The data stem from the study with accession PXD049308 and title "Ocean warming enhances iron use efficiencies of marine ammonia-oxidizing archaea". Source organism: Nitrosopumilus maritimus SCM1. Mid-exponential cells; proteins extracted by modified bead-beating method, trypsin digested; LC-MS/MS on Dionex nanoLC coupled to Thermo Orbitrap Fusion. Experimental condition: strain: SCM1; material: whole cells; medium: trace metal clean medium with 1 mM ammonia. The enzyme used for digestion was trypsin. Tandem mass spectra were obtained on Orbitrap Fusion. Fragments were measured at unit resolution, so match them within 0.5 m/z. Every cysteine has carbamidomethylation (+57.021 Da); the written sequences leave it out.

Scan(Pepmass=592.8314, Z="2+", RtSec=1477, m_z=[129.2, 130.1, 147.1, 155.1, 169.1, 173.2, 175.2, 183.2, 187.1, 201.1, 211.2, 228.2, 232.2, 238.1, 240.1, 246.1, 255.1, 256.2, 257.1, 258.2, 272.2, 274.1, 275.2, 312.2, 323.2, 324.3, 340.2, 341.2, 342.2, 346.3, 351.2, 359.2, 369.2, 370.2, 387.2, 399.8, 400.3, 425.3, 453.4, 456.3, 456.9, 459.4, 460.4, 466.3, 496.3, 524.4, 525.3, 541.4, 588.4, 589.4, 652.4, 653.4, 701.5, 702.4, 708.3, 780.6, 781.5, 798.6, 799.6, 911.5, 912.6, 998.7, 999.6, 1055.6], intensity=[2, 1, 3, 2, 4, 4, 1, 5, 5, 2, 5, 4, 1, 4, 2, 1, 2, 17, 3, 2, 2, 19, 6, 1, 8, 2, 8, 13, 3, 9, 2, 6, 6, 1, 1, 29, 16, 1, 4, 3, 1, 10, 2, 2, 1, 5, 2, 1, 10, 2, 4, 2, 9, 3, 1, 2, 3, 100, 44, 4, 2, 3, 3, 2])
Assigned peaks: 147.1 -> y1 | 275.2 -> y2 | 346.3 -> y3 | 459.4 -> y4 | 588.4 -> y5 | 701.5 -> y6 | 351.2 -> y6(2+) | 798.6 -> y7 | 399.8 -> y7(2+) | 911.5 -> y8 | 998.7 -> y9 | 187.1 -> b2 | 274.1 -> b3 | 129.2 -> y1-18 | 780.6 -> y7-18 | 781.5 -> y7-17 | 169.1 -> b2-18 | 256.2 -> b3-18 | 369.2 -> b4-18 | 359.2 -> a4 | 370.2 -> b4-18 13C | 460.4 -> y4 13C | 589.4 -> y5 13C | 702.4 -> y6 13C | 799.6 -> y7 13C | 912.6 -> y8 13C
ID: EGSLPLELAQK (99%)
Molecular formula: C52H89N13O18
Calculated mass: 1183.6449 Da
Precursor mass error: +2.9 ppm
Intensity explained: 70%